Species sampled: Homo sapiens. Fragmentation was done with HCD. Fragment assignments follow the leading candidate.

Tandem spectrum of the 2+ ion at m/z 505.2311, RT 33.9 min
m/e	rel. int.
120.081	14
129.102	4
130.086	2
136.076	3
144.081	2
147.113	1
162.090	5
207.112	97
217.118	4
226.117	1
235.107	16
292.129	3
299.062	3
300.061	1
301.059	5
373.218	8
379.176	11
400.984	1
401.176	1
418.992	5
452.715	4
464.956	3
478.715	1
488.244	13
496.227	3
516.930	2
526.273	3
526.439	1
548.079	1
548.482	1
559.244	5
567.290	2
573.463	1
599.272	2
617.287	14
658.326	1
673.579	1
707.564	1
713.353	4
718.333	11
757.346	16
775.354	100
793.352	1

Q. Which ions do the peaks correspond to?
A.
imm(F): 120.081
a2: 207.112
y2: 217.118
b2: 235.107
b3: 292.129
y3: 373.218
y7-18^2+: 379.176
int EDR: 401.176
y8-18^2+: 452.715
y4: 488.244
parent-18^2+: 496.227
y5-18: 599.272
y5: 617.287
y6: 718.333
y7-18: 757.346
y7: 775.354
b7: 793.352

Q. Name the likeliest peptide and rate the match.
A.
#1 SFGTEDRPT 99%

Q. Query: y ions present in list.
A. y2, y3, y4, y5, y6 and y7.